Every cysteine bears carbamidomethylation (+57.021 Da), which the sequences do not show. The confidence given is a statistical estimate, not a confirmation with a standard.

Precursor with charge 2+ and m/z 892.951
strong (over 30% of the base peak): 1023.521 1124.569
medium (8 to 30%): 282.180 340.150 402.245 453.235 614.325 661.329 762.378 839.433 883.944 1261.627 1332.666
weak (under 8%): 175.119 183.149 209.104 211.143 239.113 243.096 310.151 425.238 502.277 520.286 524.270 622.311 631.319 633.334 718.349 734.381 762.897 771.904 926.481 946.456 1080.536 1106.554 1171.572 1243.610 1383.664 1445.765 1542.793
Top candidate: [Acetyl]-AEPIAHTPSPQPDLNR
Probability correct: 99%
Modifications: acetylation on the N-terminus
Formula: C77H121N23O26
Intensity explained: 95%
Bonds covered: 10 of 15
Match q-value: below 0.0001
From protein: RGS domain-containing protein (SMACR_01612, A0A8S9A565)
Protein positions: 2-17
Measured neutral mass: 1783.887 Da
Residues the ladder does not order: A1-E2, P8-S9, P10-Q11, P12-D13, L14-N15
Labelled peaks: 175.12 is y1, 402.25 is y3, 614.33 is y5, 839.43 is y7, 1023.52 is y9, 1124.57 is y10, 1261.63 is y11, 631.32 is y11^2+, 1332.67 is y12, 1542.79 is y14, 771.90 is y14^2+, 243.10 is b2, 340.15 is b3, 453.24 is b4, 524.27 is b5, 661.33 is b6, 762.38 is b7, 946.46 is b9, 1171.57 is b11, 1383.66 is b13, 1106.55 is y10-18, 1243.61 is y11-18, 622.31 is y11-18^2+, 762.90 is y14-18^2+, 425.24 is a4, 633.33 is a6, 734.38 is a7, 883.94 is prec-18^2+, 183.15 is internal PI-28, 209.10 is internal AH, 211.14 is internal PI, 239.11 is internal HT, 282.18 is internal PIA, 310.15 is internal AHT, 520.29 is internal PIAHT

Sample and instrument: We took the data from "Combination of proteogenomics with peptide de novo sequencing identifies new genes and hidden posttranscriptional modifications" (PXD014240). Sampled organism(s): Sordaria macrospora. Recorded for this sample: strain: R19027 (wild type); genotype: wild type; genome: PRJNA391581; material: mycelium; time: 7 days; medium: BMM liquid medium; method: trypsin digestion, pH 8. The protease here was trypsin.